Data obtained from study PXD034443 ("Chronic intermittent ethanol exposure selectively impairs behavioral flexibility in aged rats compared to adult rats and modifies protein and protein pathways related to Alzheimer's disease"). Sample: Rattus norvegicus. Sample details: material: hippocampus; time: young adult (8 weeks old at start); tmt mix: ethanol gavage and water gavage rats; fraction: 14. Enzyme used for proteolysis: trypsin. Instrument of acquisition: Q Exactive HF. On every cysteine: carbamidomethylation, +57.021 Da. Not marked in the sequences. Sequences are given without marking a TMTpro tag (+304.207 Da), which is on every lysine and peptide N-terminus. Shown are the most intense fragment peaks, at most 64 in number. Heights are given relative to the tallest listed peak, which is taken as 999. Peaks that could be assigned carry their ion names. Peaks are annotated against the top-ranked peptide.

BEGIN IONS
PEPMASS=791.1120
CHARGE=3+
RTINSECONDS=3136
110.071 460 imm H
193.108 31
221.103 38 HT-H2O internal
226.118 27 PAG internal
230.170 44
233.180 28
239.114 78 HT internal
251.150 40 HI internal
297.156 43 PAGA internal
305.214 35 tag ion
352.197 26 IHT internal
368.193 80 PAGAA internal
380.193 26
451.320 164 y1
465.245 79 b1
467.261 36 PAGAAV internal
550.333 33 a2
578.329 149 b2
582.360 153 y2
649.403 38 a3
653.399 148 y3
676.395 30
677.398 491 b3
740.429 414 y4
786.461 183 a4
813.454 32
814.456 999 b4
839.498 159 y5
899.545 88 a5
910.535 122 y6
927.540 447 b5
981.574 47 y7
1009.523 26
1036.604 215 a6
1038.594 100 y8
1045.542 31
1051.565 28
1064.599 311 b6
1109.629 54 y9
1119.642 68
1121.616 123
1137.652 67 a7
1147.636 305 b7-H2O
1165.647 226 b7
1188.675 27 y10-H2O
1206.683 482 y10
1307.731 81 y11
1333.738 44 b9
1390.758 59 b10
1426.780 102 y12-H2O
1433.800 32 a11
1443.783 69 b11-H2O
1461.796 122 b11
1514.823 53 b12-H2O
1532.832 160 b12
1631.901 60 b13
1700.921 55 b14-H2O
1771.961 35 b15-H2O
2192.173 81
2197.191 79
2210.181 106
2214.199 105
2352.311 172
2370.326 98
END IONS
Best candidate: CIVHIHTPAGAAVSAMK
How sure: 99%
Modified residues: only the fixed ones
Chemical formula: C92[13C]14H177N25[15N]4O27S2
Calculated mass: 2370.3161 Da
Mass error: -0.8 ppm
Bond coverage: 16 of 16
Protein: Alpha-adducin (Add1, Q63028)
Residues: 236-252
Species: Rattus norvegicus
Order not shown by the fragments: none